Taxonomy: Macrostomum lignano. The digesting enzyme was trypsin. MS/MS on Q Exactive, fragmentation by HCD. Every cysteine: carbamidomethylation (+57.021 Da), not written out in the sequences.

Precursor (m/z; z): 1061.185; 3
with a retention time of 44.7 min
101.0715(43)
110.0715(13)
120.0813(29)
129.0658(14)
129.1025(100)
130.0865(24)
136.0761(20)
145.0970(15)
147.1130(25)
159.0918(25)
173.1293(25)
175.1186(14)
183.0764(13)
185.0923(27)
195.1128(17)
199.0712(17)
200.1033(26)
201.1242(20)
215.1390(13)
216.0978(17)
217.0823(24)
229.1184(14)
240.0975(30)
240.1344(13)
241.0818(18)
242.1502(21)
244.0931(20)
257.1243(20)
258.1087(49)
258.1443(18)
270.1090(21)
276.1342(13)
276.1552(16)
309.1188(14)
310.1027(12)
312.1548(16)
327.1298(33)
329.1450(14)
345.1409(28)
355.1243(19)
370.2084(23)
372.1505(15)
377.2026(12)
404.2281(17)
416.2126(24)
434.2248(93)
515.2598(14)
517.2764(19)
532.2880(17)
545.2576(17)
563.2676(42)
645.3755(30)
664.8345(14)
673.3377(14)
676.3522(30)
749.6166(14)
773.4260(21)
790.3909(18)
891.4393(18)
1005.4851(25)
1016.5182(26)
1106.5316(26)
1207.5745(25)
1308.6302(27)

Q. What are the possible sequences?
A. KFQQLQQDLDTAQESLTTTNTNLEGTEK
Posterior probability: 0.99

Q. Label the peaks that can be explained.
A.
101.0715	Imm-Q
120.0813	Imm-F
129.1025	y1-H2O
130.0865	y1-NH3
147.1130	y1
173.1293	internal-SL-CO
199.0712	internal-DT-H2O
200.1033	internal-AQ
201.1242	internal-SL
215.1390	internal-LT
216.0978	internal-TN
217.0823	internal-DT
229.1184	internal-DL
240.0975	internal-QE-H2O
242.1502	internal-QL
244.0931	internal-QD
257.1243	internal-QQ
258.1087	internal-QE
258.1443	y2-H2O
276.1342	internal-FQ
276.1552	y2
327.1298	internal-QES-H2O
329.1450	internal-AQE
345.1409	internal-QES
370.2084	internal-QQL
372.1505	internal-QQD
377.2026	y3
404.2281	b3
416.2126	y4-H2O
434.2248	y4
515.2598	b4-NH3
517.2764	internal-FQQL
532.2880	b4
545.2576	y5-H2O
563.2676	y5
645.3755	b5
664.8345	b11-NH3²⁺
673.3377	b11²⁺
676.3522	y6
773.4260	b6
790.3909	y7
891.4393	y8
1005.4851	y9
1016.5182	b8
1106.5316	y10
1207.5745	y11
1308.6302	y12

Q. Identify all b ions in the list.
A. b3, b4, b5, b6, b8 and b11.

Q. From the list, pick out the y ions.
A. y1, y2, y3, y4, y5, y6, y7, y8, y9, y10, y11 and y12.

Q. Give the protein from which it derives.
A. Tropomyosin (A0A1I8HY95), residues 49 to 76; the same sequence is also encoded elsewhere (other genes: 3).